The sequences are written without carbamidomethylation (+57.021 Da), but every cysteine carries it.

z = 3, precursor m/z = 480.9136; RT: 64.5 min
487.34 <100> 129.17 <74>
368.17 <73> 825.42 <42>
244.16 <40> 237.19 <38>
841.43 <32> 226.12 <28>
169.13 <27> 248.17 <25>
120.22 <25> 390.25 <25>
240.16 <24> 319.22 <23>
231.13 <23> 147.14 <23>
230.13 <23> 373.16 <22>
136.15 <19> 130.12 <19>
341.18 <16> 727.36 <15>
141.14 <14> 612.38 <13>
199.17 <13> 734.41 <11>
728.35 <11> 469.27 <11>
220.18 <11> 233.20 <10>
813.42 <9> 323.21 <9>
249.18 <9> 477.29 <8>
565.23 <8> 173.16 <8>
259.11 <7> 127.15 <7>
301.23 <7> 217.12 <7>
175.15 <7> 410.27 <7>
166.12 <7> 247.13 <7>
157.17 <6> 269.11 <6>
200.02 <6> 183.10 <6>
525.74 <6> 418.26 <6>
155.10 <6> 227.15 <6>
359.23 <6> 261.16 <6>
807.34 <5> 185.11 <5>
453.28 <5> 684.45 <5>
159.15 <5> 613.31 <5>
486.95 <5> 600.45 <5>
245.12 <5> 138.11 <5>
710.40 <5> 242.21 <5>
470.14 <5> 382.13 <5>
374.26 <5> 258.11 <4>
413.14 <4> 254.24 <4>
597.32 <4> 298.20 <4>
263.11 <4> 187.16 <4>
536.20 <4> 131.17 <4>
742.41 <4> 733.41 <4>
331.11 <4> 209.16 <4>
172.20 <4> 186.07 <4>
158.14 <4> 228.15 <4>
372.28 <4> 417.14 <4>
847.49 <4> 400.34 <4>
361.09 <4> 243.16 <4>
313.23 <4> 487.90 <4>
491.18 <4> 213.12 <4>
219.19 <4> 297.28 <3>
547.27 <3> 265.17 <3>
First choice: VHMIMDNLPAATK (99%)
Formula: C62H105N17O18S2 | Error: -5.2 ppm | Share of listed intensity explained: 48% | Backbone bonds with an ion: 10 of 12 | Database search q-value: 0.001 | Protein: Transmembrane 9 superfamily member (AB1Y20_015891, A0AB34K1I3) | Location: 126-138 | Precursor neutral mass: 1439.719 Da | Order taken from the database: V1-H2, I4-M5
Fragment matches:
- y1, 147.14
- y2, 248.17
- y3, 319.22
- y4, 390.25
- y5, 487.34
- y5^2, 244.16
- y6, 600.45
- b2, 237.19
- b3, 368.17
- b5, 612.38
- b6, 727.36
- b7, 841.43
- y1-18, 129.17
- y2-18, 230.13
- y2-17, 231.13
- y4-18, 372.28
- y4-17, 373.16
- b2-18, 219.19
- a2, 209.16
- y4-17 isotope, 374.26
- b5 isotope, 613.31

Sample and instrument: This one is from Prymnesium parvum. Sample conditions: strain: 12B1; material: lyophilized cell pellet; extract: tryptic peptides (urea/SDS lysate). Proteolytic enzyme: trypsin. Instrument used: Orbitrap Fusion. Fragmentation used: HCD. Fragment m/z values are accurate only to about 0.5.